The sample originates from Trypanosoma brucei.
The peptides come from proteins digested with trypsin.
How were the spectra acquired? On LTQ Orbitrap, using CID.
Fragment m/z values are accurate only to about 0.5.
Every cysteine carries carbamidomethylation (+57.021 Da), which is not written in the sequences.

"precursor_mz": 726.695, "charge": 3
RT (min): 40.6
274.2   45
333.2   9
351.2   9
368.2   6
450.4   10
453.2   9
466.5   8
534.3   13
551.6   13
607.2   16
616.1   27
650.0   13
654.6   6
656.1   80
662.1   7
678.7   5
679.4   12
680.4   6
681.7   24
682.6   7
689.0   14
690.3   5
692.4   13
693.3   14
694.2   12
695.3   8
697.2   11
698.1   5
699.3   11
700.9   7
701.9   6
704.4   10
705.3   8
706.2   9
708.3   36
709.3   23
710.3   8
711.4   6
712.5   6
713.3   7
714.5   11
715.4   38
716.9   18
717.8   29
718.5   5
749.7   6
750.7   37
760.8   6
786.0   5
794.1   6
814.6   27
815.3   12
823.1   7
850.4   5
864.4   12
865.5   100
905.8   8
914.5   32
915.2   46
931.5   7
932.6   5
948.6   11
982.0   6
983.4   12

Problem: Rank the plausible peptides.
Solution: NVHVTGAPGDEGIHLFGTSNR
Confidence: secure, 99%

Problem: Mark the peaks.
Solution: 534.3 = y5, 681.7 = y6, 750.7 = y14^2+, 786.0 = y15^2+, 914.5 = y18^2+, 983.4 = y19^2+, 656.1 = y19^3+, 689.0 = y20^3+, 351.2 = b3, 450.4 = b4, 679.4 = b7, 948.6 = b10, 749.7 = b15^2+, 823.1 = b16^2+, 551.6 = y10^2+ or b5, 693.3 = b14^2+ or y13-18^2+, 680.4 = b7 M+1, 682.6 = y6 M+1

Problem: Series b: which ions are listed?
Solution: b3, b4, b7, b10, b15 and b16.

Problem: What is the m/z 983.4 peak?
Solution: That peak, m/z 983.4, is y19^2+: the last 19 residues (HVTGAPGDEGIHLFGTSNR), charge 2+.

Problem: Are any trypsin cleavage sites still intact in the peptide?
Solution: Count: 0.

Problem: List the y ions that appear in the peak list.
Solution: y5, y6, y14, y15, y18, y19 and y20.